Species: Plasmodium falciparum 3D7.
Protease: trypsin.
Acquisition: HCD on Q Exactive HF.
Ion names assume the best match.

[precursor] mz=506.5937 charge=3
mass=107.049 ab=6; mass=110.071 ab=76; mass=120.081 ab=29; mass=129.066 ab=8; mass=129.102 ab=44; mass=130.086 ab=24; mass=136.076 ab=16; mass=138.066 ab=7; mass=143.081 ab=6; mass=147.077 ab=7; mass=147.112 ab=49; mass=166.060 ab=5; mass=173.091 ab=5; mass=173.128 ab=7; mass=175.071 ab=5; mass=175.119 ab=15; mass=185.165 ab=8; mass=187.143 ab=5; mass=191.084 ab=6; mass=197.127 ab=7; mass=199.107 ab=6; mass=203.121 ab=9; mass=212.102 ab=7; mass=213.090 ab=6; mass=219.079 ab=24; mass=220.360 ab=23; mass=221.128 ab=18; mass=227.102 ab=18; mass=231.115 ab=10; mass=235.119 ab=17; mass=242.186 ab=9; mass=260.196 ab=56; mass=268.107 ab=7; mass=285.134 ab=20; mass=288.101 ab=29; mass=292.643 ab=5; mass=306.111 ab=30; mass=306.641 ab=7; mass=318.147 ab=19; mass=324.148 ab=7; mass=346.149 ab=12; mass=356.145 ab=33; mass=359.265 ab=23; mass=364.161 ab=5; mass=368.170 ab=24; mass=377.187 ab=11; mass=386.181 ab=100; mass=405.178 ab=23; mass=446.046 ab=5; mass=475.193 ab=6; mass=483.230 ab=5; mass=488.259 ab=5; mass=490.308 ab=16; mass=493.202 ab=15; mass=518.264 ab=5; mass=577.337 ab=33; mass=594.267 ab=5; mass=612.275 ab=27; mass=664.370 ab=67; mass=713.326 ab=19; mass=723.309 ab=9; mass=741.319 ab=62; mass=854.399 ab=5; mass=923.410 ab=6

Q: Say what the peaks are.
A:
m/z 147.112: y1
m/z 260.196: y2
m/z 359.265: y3
m/z 490.308: y4
m/z 577.337: y5
m/z 664.370: y6
m/z 386.181: b3
m/z 483.230: b4
m/z 612.275: b5
m/z 306.641: b5++
m/z 741.319: b6
m/z 854.399: b7
m/z 129.102: y1-H2O
m/z 130.086: y1-NH3
m/z 242.186: y2-H2O
m/z 231.115: b2-H2O
m/z 368.170: b3-H2O
m/z 594.267: b5-H2O
m/z 723.309: b6-H2O
m/z 221.128: a2
m/z 713.326: a6
m/z 147.077: int SS-CO
m/z 175.071: int SS
m/z 191.084: int SM-CO
m/z 199.107: int PE-CO
m/z 219.079: int SM
m/z 227.102: int PE
m/z 235.119: int HP
m/z 285.134: int FH
m/z 288.101: int SSM-H2O
m/z 306.111: int SSM
m/z 318.147: int SMV
m/z 346.149: int HPE-H2O
m/z 356.145: int PEE
m/z 364.161: int HPE
m/z 405.178: int SSMV
m/z 493.202: int HPEE
m/z 110.071: imm(H)
m/z 120.081: imm(F)

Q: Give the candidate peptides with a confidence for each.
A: TFHPEEISSMVLK
Match probability: 99%

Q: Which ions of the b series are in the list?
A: b3, b4, b5, b6 and b7.

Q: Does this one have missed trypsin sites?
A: No missed cleavages.